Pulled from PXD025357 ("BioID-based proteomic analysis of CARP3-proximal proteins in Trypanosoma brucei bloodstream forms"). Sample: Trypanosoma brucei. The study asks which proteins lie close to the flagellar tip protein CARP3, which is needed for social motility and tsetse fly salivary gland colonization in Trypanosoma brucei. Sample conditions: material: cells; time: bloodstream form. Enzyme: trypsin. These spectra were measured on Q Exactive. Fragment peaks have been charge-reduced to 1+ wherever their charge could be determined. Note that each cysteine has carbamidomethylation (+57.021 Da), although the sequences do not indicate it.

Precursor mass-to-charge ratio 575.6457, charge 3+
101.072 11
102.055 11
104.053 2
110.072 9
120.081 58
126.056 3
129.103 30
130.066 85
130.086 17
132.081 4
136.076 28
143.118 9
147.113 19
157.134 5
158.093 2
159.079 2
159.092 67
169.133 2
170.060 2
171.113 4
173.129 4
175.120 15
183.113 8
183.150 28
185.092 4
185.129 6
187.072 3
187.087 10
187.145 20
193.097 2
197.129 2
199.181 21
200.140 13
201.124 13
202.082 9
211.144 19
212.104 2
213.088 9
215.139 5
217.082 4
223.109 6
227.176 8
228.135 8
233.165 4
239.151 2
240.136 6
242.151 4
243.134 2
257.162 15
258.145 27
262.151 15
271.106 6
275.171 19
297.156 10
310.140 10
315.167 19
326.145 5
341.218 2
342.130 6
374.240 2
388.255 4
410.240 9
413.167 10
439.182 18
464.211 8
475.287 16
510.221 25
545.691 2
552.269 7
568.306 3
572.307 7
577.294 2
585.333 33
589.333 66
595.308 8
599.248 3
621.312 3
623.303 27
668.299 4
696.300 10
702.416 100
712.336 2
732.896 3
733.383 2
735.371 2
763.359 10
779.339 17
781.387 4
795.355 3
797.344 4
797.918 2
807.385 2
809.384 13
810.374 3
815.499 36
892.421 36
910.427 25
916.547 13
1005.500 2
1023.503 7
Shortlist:
- LPPDEAWTIINSIQK (very high)
Modified residues: none | Monoisotopic mass: 1723.9145 Da | From protein: Leucine-rich repeat protein (LRRP) (Tb11.01.0680, Q384D3) | Protein positions: 301-315 | Species: Trypanosoma brucei | Neutral mass: 1723.915 Da
Peak annotations: Q immonium (101.072); E immonium (102.055); y1-H2O (129.103); y1-NH3 (130.086); y1 (147.113); W immonium (159.092); internal-SI-CO (173.129); internal-SI-H2O (183.113); a2 (183.150); internal-PD-CO (185.092); internal-TI-CO (187.145); internal-TI-H2O (197.129); internal-II-CO (199.181); internal-IN-CO (200.140); internal-SI (201.124); internal-NS (202.082); b2 (211.144); internal-PD (213.088); internal-TI (215.139); internal-II (227.176); internal-IN (228.135); internal-IQ (242.151); y2-H2O (257.162); y2-NH3 (258.145); y2 (275.171); internal-INS-H2O (297.156); internal-PPD (310.140); internal-INS (315.167); internal-IIN (341.218); internal-PDE (342.130); y3 (388.255); internal-PDEA (413.167); internal-PPDE (439.182); y4 (475.287); internal-PPDEA (510.221); b5 (552.269); y5-NH3 (572.307); y5 (589.333); a6 (595.308); internal-PDEAW (599.248); b6 (623.303); internal-PPDEAW (696.300); y6 (702.416); a7 (781.387); y14-NH3++ (797.918); b7 (809.384); y7 (815.499); b8-H2O (892.421); b8 (910.427); y8 (916.547); b9-H2O (1005.500)